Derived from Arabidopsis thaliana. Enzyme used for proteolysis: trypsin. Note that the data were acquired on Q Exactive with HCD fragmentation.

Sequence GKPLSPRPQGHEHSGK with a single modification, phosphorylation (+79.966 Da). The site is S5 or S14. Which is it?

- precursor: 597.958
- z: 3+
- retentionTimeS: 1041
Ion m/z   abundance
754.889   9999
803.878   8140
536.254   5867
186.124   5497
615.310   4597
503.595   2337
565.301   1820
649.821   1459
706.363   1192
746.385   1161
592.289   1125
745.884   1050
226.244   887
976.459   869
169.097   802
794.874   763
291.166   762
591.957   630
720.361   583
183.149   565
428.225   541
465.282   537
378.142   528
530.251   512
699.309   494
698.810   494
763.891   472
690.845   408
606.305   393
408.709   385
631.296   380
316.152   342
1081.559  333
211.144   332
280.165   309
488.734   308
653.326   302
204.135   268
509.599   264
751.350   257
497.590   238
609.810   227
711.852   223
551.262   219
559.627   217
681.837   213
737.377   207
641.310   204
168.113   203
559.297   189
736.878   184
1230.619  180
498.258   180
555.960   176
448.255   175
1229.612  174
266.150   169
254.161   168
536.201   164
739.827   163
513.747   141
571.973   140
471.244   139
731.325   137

The site is S5, that is, GKPLS(ph)PRPQGHEHSGK. A modification at S5 accounts for y3 at 291.166, y11 2+ at 615.310 and y9 at 976.459, whereas one at S14 does not.

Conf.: almost certain
Interpreted peaks: 204.135 y2 +GK; 291.166 y3 +S; 428.225 y4 +H; 751.350 y7 +GHE; 976.459 y9 +PQ; 488.734 y9 2+; 1229.612 y11 +PR; 615.310 y11 2+; 698.810 y12 2+ +S(ph); 803.878 y14 2+ +PL; 536.254 y14 3+; 186.124 b2 +GK; 408.709 b7 2+; 794.874 b14 2+; 606.305 y11-H2O 2+; 649.821 y12-H3PO4 2+; 706.363 y13-H3PO4 2+; 754.889 y14-H3PO4 2+; 168.113 b2-H2O; 169.097 b2-NH3; 266.150 b3-NH3; 465.282 b5-H3PO4; 745.884 b14-H3PO4 2+; 565.301 precursor-H3PO4 3+; 591.957 precursor-H2O 3+; 592.289 precursor-NH3 3+; 183.149 internal-PL-CO; 211.144 internal-PL; 254.161 internal-PR; 378.142 internal-PLS(ph); 631.296 internal-PLS(ph)PR; 699.309 y12 2+ 13C; 746.385 b14-H3PO4 2+ 13C; 1230.619 y11 13C